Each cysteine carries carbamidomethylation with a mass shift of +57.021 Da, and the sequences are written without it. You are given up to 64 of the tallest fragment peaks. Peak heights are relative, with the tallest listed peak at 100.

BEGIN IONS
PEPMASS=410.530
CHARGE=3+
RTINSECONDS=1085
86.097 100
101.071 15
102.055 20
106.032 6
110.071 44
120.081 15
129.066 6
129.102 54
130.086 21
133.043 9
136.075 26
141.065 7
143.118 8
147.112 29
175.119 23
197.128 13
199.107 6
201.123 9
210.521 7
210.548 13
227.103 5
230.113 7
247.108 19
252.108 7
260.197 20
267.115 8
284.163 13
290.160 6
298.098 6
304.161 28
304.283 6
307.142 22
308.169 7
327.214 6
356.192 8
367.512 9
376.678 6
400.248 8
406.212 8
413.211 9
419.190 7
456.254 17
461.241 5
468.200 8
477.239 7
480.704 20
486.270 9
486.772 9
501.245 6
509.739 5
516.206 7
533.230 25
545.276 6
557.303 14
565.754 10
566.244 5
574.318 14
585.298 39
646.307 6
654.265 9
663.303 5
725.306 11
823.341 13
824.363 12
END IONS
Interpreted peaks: 86.10 immonium L/I, 110.07 immonium H, 129.10 a2, 130.09 y1-NH3, 133.04 immonium C(cam), 147.11 y1, 307.14 y2, 308.17 int. GLH, 406.21 y3, 468.20 int. GLHC, 480.70 y8++, 533.23 b10-H2O++, 565.75 y10++, 663.30 y6, 823.34 y7, 824.36 b8
Best hit: VGLHCDAAVCK
Match confidence: almost certain, 99%
Modifications: only the fixed ones
Elemental formula: C50H84N16O16S2
Bonds covered: 7 of 10
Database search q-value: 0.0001
Source protein: Exportin-1/Importin-beta-like domain-containing protein (TGGT1_202950, S7UVN1)
Residues: 863-873
Organism: Toxoplasma gondii
Observed mass: 1228.568 Da
Order taken from the database: G2-L3, D6-A8

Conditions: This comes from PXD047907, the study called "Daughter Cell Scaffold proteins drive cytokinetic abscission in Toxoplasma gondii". Organism(s): Toxoplasma gondii GT1. The study characterises Daughter Cell Scaffold proteins (DCS1, DCS2, PP2A-B2/DCS3) needed for cytokinetic abscission in Toxoplasma gondii tachyzoites. HA-tagged auxin-degradable strains and the parental Tir1 strain were used in anti-HA co-immunoprecipitations, with input and bound fractions analysed by mass spectrometry to find interacting partners. Conditions of this sample: material: tachyzoites. The peptides result from digestion with trypsin. Instrument | Q Exactive.